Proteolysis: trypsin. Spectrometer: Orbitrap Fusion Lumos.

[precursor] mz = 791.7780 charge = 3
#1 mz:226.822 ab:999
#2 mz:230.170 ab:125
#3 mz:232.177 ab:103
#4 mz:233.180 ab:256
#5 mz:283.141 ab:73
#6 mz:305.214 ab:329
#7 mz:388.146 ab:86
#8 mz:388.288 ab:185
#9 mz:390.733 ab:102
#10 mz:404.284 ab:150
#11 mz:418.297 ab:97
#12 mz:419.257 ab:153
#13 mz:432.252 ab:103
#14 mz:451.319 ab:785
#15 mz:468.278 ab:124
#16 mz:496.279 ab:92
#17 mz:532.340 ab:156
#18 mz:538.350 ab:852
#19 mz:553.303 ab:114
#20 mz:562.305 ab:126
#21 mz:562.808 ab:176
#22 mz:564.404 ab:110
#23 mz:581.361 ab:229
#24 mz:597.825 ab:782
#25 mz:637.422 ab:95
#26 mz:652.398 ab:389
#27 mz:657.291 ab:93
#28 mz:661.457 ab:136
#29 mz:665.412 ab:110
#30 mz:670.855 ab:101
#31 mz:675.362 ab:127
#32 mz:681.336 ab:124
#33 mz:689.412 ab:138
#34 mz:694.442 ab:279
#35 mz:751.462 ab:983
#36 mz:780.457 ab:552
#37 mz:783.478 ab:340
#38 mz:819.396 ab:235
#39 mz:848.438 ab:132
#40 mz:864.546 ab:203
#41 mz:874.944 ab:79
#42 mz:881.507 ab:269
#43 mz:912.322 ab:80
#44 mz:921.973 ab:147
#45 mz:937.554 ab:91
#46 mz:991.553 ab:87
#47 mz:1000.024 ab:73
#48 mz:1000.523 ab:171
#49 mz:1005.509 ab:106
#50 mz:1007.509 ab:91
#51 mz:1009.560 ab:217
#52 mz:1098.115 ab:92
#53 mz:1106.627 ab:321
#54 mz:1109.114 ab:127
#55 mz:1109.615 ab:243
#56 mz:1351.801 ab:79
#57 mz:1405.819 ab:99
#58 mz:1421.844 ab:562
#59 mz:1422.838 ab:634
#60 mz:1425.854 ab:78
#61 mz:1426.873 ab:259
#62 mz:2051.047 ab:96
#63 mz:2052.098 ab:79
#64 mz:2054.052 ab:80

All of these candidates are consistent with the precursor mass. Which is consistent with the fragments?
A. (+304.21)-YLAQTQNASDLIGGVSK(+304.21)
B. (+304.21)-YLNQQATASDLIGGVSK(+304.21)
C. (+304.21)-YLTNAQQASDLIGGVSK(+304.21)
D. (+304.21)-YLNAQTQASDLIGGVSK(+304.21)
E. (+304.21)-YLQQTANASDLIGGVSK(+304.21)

The answer is A.

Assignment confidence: very strong
Peak annotations:
y1 +K(+304.21)	451.319
y2 +S	538.350
y3 +V	637.422
y4 +G	694.442
y5 +G	751.462
y6 +I	864.546
b1 +(+304.21)-Y	468.278
b2 +L	581.361
b3 +A	652.398
b4 +Q	780.457
b5 +T	881.507
b6 +Q	1009.560
b6-H2O	991.553
internal NASD	388.146
tag ion	305.214